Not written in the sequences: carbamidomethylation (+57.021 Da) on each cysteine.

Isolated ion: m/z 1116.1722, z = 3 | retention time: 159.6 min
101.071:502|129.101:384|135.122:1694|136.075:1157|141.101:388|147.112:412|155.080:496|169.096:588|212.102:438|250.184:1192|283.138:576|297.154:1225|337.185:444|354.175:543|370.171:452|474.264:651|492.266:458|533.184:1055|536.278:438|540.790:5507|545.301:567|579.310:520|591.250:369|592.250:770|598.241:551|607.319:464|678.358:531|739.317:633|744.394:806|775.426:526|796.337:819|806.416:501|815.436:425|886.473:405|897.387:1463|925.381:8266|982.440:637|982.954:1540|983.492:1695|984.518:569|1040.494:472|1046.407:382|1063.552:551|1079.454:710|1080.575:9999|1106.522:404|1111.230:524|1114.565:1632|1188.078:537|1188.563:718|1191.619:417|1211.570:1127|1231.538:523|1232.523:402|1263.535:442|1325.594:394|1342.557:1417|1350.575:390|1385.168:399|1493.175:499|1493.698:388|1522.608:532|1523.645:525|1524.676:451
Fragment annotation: y1 +K (147.112), y4 +AQQ (474.264), y5 +A (545.301), y6++ +Q (337.185), y7 +A (744.394), y8 +A (815.436), y9 +A (886.473), y10++ +P (492.266), y11 +P (1080.575), y11++ (540.790), y1-H2O (129.101), y11-NH3 (1063.552), y12-NH3 (1191.619), GGP internal (212.102), GGPA internal (283.138), PAQ internal (297.154), GPAQ internal (354.175), PPAAAQ internal (536.278), Imm-Q (101.071), Imm-Y (136.075)
First choice: [+43.0058]-MFRDFGEPGPSSGNGGGYGGPAQPPAAAQAAQQK, 0.90
Mods: carbamylation on the N-terminus
Molecular formula: C143H212N44O48S
Mass error: -8.2 ppm
Bond coverage: 9 of 33
Protein match: Fos-related antigen 1 (FOSL1, P15407)
Protein positions: 1-34
Taxon: Homo sapiens
Residues whose order the peaks leave open: M1-Q23, A31-Q33

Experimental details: This sample is of Homo sapiens origin. For digestion, trypsin was used. Peptides were fragmented with HCD.